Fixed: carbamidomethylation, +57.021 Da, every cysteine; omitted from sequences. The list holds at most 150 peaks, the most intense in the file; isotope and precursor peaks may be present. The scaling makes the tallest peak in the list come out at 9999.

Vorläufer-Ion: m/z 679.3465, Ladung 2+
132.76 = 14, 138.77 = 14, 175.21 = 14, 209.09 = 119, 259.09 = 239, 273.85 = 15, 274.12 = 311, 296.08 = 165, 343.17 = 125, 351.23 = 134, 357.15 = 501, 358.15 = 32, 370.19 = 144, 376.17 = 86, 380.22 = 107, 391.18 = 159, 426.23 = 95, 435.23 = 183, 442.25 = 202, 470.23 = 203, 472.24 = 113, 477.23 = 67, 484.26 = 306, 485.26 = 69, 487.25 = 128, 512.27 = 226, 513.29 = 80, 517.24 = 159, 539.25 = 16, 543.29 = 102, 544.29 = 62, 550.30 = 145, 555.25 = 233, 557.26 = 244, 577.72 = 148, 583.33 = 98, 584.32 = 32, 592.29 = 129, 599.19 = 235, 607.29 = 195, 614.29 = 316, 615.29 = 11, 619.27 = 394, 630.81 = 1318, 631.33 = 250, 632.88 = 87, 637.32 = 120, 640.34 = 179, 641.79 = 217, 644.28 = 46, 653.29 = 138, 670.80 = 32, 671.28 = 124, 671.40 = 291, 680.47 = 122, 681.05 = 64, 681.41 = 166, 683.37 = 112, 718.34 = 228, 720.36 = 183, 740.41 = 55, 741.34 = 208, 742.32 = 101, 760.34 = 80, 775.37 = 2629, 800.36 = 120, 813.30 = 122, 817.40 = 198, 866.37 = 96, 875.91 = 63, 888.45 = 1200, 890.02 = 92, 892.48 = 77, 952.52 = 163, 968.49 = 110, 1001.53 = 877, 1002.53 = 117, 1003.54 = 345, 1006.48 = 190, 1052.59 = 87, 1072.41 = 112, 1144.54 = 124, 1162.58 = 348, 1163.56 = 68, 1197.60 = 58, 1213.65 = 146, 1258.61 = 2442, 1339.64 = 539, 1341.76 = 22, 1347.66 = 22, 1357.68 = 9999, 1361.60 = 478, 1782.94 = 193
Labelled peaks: b3 at 357.15; b3 M+1 at 358.15; b4 at 470.23; int(PCII) at 484.26; int(PCII) M+1 at 485.26; b5 at 583.33; y5 at 619.27; b6 at 640.34; y6 at 718.34; y7 at 775.37; y8 at 888.45; y9 at 1001.53; y9 M+1 at 1002.53; y10-NH3 at 1144.54; y11 at 1258.61; prec at 1357.68
Best match: VPCIIGVNSNER
Posterior probability: 99%
Modified residues: only the fixed ones
Formula: C56H96N18O19S
Calculated monoisotopic mass: 1356.6820 Da
Error: -2.6 ppm
Matched intensity: 62%
Organism: Periconia digitata

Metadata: Taxonomy: Periconia digitata. Conditions of this sample: strain: Y3 (CNCM I-4278); material: mycelium. For digestion, trypsin was used. The experiment used timsTOF Pro as its mass spectrometer.